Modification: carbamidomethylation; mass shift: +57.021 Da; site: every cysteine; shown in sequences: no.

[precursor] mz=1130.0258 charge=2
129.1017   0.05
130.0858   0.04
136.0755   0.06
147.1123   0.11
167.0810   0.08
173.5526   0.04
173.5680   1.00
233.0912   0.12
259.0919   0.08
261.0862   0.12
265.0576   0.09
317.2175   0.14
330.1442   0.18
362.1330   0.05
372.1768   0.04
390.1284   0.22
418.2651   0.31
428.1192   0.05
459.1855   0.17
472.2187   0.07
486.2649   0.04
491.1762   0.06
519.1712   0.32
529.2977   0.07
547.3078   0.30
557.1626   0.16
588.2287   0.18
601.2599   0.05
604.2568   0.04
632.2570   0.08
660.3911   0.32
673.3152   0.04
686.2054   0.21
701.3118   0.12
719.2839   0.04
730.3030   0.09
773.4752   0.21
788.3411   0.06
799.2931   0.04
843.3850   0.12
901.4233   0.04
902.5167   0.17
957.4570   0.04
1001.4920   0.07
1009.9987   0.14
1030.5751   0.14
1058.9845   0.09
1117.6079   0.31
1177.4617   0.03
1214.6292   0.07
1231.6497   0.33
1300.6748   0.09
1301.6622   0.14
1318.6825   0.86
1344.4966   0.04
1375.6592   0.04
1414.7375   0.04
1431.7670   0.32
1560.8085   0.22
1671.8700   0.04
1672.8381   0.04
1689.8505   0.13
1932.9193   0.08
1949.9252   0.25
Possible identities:
1) AAPS[Phospho]YEELSNSQELLETGIK, confident
Mods: phosphorylation on S4
Theoretical neutral mass: 2258.0355 Da
Intensity explained: 65%
Precursor neutral mass: 2258.037 Da
Stretches of unproven order: P3-Y5, G18-I19
Assigned peaks:
129.1017	y(1)-H2O+
130.0858	y(1)-NH3+
136.0755	imm(Y)
147.1123	y(1)+
259.0919	internal-EE
265.0576	internal-PS[Phospho]
317.2175	y(3)+
330.1442	internal-NSQ
372.1768	internal-EEL
418.2651	y(4)+
428.1192	internal-PS[Phospho]Y
459.1855	internal-NSQE
472.2187	b(5)-H3PO4+
529.2977	y(5)-H2O+
547.3078	y(5)+
557.1626	internal-PS[Phospho]YE
601.2599	b(6)-H3PO4+
660.3911	y(6)+
686.2054	internal-PS[Phospho]YEE
730.3030	b(7)-H3PO4+
773.4752	y(7)+
799.2931	internal-PS[Phospho]YEEL
843.3850	b(8)-H3PO4+
902.5167	y(8)+
1009.9987	y(18)-H3PO4++
1030.5751	y(9)+
1058.9845	y(18)++
1117.6079	y(10)+
1214.6292	y(11)-NH3+
1231.6497	y(11)+
1300.6748	y(12)-H2O+
1301.6622	y(12)-NH3+
1318.6825	y(12)+
1414.7375	y(13)-NH3+
1431.7670	y(13)+
1560.8085	y(14)+
1672.8381	y(15)-NH3+
1689.8505	y(15)+

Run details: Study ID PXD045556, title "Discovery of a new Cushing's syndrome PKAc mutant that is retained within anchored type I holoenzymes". Species in the dataset: Escherichia coli and Homo sapiens. Purified recombinant PKAc was reduced, alkylated and digested with trypsin (or elastase), then cleaned up on SCX stage tips. Nano-LC on an Easy-Spray C18 column, 60-min gradient, Orbitrap Fusion with HCD data-dependent MS/MS. Conditions of this sample: material: purified recombinant PKA catalytic subunit; genotype: PKAc W196G; method: nano-LC C18, Orbitrap Fusion, HCD DDA.